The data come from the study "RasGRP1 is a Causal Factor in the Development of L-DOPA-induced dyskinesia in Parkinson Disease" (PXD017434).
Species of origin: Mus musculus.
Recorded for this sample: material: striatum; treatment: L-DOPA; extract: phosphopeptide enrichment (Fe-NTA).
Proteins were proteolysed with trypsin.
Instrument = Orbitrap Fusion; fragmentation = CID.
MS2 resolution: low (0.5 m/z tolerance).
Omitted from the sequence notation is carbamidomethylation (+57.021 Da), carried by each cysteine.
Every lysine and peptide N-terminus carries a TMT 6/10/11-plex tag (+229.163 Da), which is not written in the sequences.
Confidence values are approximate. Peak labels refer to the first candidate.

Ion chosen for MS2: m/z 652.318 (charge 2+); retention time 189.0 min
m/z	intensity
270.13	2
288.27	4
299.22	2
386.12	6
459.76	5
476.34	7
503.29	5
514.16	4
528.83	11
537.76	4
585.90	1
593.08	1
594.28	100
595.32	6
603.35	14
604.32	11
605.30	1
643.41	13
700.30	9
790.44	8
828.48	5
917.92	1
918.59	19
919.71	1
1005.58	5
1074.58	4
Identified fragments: 299.22 y2+, 386.12 y3+, 514.16 y4+, 700.30 y5+, 828.48 y6+, 476.34 b2+, 790.44 b4+, 918.59 b5+, 1005.58 b6+, 288.27 y3-H3PO4+, 1074.58 b7-H3PO4+, 603.35 p-H3PO4++, 643.41 p-H2O++, 919.71 b5+ isotope
Match: FVQWQSS(ph)I (0.99)
Modified residues: phosphorylation on S7; Bonds covered: 5 of 7; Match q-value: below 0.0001; Protein match: Protein tweety homolog 1 (Ttyh1, Q9D3A9); Protein positions: 443-450